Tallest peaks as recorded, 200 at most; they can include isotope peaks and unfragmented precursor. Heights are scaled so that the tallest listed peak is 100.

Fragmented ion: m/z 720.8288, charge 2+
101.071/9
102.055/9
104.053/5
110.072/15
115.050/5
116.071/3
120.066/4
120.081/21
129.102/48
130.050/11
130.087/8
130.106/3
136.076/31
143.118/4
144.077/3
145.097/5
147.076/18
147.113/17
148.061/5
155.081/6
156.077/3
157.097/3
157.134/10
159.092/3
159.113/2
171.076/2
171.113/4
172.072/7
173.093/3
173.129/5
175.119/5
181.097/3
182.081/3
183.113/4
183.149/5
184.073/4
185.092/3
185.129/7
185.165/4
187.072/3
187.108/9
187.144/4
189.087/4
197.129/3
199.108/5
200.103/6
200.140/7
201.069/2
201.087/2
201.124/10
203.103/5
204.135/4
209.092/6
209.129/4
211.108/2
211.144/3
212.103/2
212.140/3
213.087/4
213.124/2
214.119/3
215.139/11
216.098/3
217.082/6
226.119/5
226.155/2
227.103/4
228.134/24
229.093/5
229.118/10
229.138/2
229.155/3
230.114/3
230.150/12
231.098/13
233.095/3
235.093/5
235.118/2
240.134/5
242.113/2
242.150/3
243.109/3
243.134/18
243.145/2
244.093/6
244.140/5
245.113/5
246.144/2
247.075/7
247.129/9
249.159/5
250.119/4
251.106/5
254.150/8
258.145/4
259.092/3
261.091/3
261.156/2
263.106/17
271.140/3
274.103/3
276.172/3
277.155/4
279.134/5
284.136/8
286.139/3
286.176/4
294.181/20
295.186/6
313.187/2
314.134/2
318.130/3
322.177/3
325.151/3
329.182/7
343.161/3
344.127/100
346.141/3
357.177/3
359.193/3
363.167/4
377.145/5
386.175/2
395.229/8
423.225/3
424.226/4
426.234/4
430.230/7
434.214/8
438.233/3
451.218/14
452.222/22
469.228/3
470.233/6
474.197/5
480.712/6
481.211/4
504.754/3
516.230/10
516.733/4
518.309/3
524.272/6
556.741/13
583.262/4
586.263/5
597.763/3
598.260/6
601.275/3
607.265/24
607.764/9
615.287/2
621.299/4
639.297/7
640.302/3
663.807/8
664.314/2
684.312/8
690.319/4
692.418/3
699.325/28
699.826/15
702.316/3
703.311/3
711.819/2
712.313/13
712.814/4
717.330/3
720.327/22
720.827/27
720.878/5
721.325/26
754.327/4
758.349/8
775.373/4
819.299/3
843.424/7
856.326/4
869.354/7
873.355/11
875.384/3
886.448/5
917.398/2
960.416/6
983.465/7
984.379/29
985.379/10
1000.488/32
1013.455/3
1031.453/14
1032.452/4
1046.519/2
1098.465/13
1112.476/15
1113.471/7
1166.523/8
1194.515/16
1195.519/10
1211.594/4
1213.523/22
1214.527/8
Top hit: ITK(+114.04)DDDDETFK
P(correct): 0.90
Close rivals: none in contention
Modified residues: a diglycine remnant of ubiquitin on K3; Chemical formula: C60H93N15O26; Calculated mass: 1439.6416 Da; Precursor mass error: +1.0 ppm; Matched intensity: 20%; Peptide ends: one end was not made by the enzyme
Assignments:
m/z 129.102: y1-H2O+
m/z 984.379: y8+
m/z 720.827: prec++
m/z 721.325: prec++ M+1
m/z 120.081: imm(F)
m/z 294.181: y2+
m/z 147.113: y1+
m/z 712.313: prec-NH3++
m/z 215.139: b2+
m/z 985.379: y8+ M+1
m/z 102.055: imm(E)
m/z 130.087: y1-NH3+
m/z 395.229: y3+
m/z 869.354: y7+
m/z 639.297: y5+
m/z 524.272: y4+
m/z 295.186: y2+ M+1
m/z 712.814: prec-NH3++ M+1
m/z 187.144: a2+
m/z 277.155: y2-NH3+
m/z 754.327: y6+
m/z 197.129: b2-H2O+
m/z 276.172: y2-H2O+
m/z 640.302: y5+ M+1
m/z 130.106: y1-H2O+ M+1
m/z 711.819: prec-H2O++

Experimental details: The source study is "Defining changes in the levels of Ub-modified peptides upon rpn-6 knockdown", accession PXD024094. The specimen is from Caenorhabditis elegans. Digestion of the proteins employed trypsin. Tandem mass spectra were obtained on Q Exactive HF by means of HCD fragmentation.